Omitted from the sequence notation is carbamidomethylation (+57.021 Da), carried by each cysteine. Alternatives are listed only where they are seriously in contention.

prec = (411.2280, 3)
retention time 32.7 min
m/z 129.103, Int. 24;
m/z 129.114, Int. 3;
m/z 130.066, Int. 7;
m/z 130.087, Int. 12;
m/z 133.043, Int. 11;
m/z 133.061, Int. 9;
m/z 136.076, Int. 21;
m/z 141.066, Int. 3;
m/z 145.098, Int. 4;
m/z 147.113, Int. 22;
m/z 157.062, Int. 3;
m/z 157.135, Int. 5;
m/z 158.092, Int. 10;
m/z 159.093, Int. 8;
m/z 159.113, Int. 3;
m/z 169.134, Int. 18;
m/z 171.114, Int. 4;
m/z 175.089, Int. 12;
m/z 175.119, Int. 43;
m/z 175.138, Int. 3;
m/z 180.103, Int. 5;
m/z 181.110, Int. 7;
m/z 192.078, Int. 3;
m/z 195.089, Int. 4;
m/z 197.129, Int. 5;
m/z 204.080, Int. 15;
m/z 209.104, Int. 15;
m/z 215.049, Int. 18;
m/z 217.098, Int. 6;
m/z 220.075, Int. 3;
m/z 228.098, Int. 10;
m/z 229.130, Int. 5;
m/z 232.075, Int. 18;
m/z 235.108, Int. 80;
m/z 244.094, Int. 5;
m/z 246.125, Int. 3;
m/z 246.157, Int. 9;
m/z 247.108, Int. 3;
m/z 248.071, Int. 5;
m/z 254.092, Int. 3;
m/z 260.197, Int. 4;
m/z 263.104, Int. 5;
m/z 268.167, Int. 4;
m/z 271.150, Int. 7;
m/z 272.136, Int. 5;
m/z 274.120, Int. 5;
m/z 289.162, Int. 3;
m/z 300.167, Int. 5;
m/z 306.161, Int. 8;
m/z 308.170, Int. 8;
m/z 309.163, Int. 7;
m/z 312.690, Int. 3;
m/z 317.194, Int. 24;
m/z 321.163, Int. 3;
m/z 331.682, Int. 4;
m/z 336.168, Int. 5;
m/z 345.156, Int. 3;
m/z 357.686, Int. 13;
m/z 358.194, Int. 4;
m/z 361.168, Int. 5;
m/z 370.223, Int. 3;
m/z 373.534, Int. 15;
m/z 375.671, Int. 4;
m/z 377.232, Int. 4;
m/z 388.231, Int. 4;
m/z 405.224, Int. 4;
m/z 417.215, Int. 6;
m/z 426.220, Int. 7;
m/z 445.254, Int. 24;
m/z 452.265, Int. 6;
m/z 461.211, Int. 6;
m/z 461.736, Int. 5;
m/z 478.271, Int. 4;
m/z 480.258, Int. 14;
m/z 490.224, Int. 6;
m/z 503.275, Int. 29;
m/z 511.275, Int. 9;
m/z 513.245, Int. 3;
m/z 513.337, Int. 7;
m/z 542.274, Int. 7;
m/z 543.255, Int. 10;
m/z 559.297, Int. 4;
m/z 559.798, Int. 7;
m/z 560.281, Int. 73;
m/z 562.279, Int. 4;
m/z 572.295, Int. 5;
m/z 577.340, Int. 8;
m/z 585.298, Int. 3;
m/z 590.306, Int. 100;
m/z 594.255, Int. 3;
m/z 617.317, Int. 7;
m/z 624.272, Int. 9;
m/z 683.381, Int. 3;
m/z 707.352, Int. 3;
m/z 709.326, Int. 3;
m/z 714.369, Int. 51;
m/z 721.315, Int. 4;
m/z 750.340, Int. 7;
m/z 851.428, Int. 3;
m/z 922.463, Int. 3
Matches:
- LPVAHPHYAAR: 0.99
Molecular formula: C57H86N18O13
Monoisotopic mass: 1230.6622 Da
Precursor mass error: -0.0 ppm
Explained intensity: 26%
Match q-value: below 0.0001
From protein: Cuticle protein (A0A8R2M369)
Organism: Bombyx mori
Order taken from the database: none
Fragment assignments: imm(R) at 129.114; imm(Y) at 136.076; y1-NH3 at 158.092; y1 at 175.119; y2-NH3 at 229.130; y2 at 246.157; internal-PVA at 268.167; y3-NH3 at 300.167; internal-VAH at 308.170; y5++ at 309.163; y3 at 317.194; y6++ at 357.686; y10+++ at 373.534; p-H2O+++ at 405.224; y7++ at 426.220; y8++ at 461.736; y4 at 480.258; y9++ at 511.275; y10++ at 559.798; y5 at 617.317; y6 at 714.369; y7 at 851.428; y8 at 922.463

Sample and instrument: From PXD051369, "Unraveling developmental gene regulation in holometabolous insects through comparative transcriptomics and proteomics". The sample was obtained from Bombyx mori. Experimental condition: material: whole animal; time: pupa, day 3 post-pupation; stage: pupa. Proteins were subjected to digestion with trypsin. Peptides were fragmented with HCD and the spectra were recorded on Orbitrap Exploris 480.